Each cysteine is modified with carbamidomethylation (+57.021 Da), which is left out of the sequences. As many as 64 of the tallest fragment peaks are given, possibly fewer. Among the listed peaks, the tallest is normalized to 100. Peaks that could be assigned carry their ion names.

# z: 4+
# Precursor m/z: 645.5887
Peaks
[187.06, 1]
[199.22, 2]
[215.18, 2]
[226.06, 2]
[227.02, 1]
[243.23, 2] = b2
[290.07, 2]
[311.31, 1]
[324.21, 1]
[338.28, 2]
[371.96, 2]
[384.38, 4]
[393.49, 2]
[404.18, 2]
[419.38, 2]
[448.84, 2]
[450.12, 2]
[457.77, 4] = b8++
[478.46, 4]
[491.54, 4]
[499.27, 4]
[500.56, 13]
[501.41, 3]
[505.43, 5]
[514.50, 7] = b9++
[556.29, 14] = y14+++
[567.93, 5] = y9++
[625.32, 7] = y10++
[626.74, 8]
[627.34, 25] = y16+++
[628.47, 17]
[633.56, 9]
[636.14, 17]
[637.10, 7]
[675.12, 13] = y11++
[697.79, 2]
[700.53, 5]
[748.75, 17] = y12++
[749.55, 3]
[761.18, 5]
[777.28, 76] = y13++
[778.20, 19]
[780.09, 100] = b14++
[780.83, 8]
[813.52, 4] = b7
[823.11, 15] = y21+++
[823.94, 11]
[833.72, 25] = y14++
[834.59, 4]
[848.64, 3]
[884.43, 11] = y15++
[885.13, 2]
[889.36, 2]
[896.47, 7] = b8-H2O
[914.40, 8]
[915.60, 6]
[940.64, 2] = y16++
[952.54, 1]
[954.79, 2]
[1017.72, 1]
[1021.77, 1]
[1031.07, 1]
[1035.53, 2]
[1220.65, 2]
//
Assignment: LEGERDITLGFVDLLRDDFVEK (prob. 0.99)
Modifications: none | Formula: C115H183N29O38 | Precursor mass error: -0.8 ppm | Matched intensity: 62% | Stretches of unproven order: G3-D6, L15-K22

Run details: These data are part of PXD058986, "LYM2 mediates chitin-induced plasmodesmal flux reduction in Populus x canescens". Sampled organism(s): Populus tremula x Populus alba. Conditions of this sample: strain: INRA 717-1B4; material: leaf; extract: chitin bead affinity pull-down, SDS-PAGE gel slice in-gel tryptic digest. The digest was prepared with trypsin. Instrument for these spectra: LTQ Orbitrap Velos. Fragment tolerance: 0.5 m/z.